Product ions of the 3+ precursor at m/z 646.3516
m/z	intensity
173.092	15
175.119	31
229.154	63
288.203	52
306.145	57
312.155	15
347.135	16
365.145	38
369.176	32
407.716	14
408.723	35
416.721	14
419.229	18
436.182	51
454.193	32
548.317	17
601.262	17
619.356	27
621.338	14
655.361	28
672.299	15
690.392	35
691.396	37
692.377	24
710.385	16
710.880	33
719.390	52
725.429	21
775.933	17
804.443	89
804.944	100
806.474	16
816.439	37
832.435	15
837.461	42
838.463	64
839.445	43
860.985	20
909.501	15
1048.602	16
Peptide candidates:
#1 ESIGLQNFEIAKDFVVK	0.90
PTMs: none
Formula: C89H141N21O27
Monoisotopic mass: 1936.0306 Da
Precursor error: +1.2 ppm
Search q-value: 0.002
From protein: Collagen alpha-1(VI) chain (COL6A1, P12109)
Location: 624-640
Organism: Homo sapiens
Order not fixed by the main ion series: E1-S2, N7-F8, E9-I10, A11-K17
Fragment annotation: 229.15 = y2-NH3; 312.16 = b3-H2O; 369.18 = b4-H2O; 655.36 = y11++; 710.39 = y12-H2O++; 710.88 = y12-NH3++; 719.39 = y12++; 775.93 = y13++; 804.44 = y14++; 804.94 = y14++ iso1; 806.47 = y7; 860.99 = y15++; 1048.60 = y9

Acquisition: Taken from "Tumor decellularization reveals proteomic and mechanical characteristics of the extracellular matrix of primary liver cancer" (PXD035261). Sample from Homo sapiens. For digestion, trypsin was used. Instrument: Orbitrap Fusion Lumos (fragmentation by HCD).